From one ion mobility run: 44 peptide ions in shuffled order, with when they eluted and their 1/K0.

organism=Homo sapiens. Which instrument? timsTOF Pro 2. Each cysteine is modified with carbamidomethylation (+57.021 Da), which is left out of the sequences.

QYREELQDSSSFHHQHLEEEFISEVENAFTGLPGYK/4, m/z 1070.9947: 42.2 min, 1/K0 1.040
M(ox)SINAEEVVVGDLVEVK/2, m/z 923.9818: 38.8 min, 1/K0 1.165
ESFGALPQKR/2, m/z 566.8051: 13.3 min, 1/K0 0.884
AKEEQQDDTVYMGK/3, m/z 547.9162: 10.0 min, 1/K0 0.805
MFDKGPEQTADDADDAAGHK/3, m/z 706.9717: 11.6 min, 1/K0 0.959
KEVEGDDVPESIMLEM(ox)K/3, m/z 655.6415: 33.0 min, 1/K0 0.941
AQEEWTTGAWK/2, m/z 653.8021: 23.5 min, 1/K0 0.929
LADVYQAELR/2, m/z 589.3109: 21.8 min, 1/K0 0.911
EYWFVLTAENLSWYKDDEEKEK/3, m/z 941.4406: 41.6 min, 1/K0 1.100
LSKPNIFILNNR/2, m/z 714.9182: 29.8 min, 1/K0 1.012
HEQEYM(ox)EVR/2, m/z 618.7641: 10.8 min, 1/K0 0.927
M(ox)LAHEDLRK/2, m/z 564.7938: 7.5 min, 1/K0 0.889
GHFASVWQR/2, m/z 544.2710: 16.9 min, 1/K0 0.884
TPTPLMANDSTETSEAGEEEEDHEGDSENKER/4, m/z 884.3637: 15.5 min, 1/K0 1.008
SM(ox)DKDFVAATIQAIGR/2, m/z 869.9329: 35.2 min, 1/K0 1.110
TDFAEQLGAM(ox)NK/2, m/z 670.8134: 26.8 min, 1/K0 0.949
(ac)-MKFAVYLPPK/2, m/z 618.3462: 17.3 min, 1/K0 0.973
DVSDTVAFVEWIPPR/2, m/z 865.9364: 41.7 min, 1/K0 1.172
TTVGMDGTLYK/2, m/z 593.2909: 18.8 min, 1/K0 0.918
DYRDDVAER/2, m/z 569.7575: 9.3 min, 1/K0 0.887
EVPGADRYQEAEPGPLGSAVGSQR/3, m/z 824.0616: 22.3 min, 1/K0 0.940
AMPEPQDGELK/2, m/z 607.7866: 14.5 min, 1/K0 0.931
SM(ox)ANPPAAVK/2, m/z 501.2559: 7.5 min, 1/K0 0.812
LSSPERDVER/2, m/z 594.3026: 8.0 min, 1/K0 0.914
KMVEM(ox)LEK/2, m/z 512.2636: 15.4 min, 1/K0 0.853
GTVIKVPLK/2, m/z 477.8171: 18.6 min, 1/K0 0.888
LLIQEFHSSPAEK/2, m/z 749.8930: 22.8 min, 1/K0 1.065
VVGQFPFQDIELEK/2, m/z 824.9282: 38.0 min, 1/K0 1.081
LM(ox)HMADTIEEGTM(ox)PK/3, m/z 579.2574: 23.5 min, 1/K0 0.855
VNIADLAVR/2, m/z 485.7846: 28.2 min, 1/K0 0.821
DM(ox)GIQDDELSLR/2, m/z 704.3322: 29.0 min, 1/K0 0.985
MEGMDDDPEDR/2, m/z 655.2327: 11.2 min, 1/K0 0.945
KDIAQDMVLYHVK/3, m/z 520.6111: 24.0 min, 1/K0 0.827
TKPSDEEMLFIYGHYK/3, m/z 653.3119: 31.1 min, 1/K0 0.954
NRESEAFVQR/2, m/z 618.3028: 9.2 min, 1/K0 0.935
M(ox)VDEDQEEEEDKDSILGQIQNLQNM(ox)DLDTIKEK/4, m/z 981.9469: 40.7 min, 1/K0 1.144
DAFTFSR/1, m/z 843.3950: 25.2 min, 1/K0 1.081
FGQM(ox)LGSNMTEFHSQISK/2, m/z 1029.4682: 29.3 min, 1/K0 1.212
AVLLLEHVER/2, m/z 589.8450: 25.3 min, 1/K0 0.940
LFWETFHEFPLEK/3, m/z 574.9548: 39.6 min, 1/K0 0.876
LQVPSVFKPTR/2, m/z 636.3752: 26.6 min, 1/K0 0.950
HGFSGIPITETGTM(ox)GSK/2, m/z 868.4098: 21.7 min, 1/K0 1.093
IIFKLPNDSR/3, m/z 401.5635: 26.4 min, 1/K0 0.783
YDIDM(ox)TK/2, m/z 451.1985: 15.3 min, 1/K0 0.795